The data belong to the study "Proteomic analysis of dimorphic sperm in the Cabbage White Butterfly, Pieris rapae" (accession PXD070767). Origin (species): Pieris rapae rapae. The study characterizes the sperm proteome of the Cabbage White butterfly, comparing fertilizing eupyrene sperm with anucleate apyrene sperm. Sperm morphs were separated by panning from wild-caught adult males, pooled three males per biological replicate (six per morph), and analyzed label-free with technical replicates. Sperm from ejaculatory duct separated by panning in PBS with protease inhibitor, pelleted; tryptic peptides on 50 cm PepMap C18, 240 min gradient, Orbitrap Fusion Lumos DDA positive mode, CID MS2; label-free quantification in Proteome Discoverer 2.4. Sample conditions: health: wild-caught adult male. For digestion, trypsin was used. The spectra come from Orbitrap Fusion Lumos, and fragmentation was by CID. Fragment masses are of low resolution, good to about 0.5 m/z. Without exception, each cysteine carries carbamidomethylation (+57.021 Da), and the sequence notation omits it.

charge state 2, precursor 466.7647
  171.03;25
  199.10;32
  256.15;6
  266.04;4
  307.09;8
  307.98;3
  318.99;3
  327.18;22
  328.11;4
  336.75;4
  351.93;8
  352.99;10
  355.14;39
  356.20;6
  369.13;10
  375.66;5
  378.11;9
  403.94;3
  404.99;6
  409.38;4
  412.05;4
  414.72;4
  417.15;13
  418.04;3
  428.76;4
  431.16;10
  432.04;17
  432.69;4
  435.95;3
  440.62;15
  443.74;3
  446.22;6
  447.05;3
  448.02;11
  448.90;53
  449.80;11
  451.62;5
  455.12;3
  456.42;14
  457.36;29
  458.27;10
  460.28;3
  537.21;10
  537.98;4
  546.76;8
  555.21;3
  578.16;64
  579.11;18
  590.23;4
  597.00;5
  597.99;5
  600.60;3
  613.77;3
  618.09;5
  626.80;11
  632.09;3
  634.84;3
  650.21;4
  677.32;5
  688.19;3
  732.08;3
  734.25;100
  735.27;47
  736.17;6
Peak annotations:
307.09,y2
378.11,y3
578.16,y5
677.32,y6
734.25,y7
417.15,y8(2+)
199.10,b2
256.15,b3
355.14,b4
555.21,b6
537.21,b6-H2O
171.03,a2
327.18,a4
356.20,b4 M+1
579.11,y5 M+1
735.27,y7 M+1
Rank 1: VVGVISACK (secure, 99%)
PTMs: only the fixed ones; Chemical formula: C40H73N11O12S; Theoretical neutral mass: 931.5161 Da; Bond coverage: 6 of 8; Order not fixed by the main ion series: I5-S6, C8-K9